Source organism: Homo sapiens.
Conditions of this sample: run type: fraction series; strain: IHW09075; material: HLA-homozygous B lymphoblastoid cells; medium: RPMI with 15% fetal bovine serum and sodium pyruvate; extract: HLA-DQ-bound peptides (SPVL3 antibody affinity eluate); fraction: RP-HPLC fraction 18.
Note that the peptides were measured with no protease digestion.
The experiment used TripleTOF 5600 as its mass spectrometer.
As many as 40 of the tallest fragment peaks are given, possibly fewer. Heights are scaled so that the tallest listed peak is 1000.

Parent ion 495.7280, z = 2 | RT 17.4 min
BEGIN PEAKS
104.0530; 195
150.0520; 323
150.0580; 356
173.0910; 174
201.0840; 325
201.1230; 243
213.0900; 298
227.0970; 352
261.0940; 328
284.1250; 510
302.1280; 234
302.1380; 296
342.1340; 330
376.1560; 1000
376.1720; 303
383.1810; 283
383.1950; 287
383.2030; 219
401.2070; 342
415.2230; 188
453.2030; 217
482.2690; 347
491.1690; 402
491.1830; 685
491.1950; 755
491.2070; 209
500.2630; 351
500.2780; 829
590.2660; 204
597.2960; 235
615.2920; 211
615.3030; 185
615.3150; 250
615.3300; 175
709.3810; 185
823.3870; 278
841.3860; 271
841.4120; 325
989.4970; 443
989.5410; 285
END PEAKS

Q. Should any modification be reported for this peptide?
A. No, nothing to report.

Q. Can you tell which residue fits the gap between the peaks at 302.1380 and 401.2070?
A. Difference 99.0690, in line with valine (V) (residue mass 99.0684).

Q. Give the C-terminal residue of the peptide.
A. M (methionine).

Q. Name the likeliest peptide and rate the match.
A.
1. AETVVDPEM | very strong, 99%

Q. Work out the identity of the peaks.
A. 150.0580 = y1 | 376.1560 = y3 | 491.1830 = y4 | 590.2660 = y5 | 201.0840 = b2 | 302.1380 = b3 | 401.2070 = b4 | 500.2780 = b5 | 615.3030 = b6 | 841.3860 = b8 | 261.0940 = y2-H2O | 284.1250 = b3-H2O | 383.1950 = b4-H2O | 482.2690 = b5-H2O | 597.2960 = b6-H2O | 823.3870 = b8-H2O | 173.0910 = a2 | 201.1230 = TV internal | 213.0900 = DP internal | 342.1340 = DPE internal | 415.2230 = TVVD internal | 104.0530 = Imm-M

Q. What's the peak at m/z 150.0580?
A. The identity of the m/z 150.0580 peak is y1: the last residue (M), charge 1+.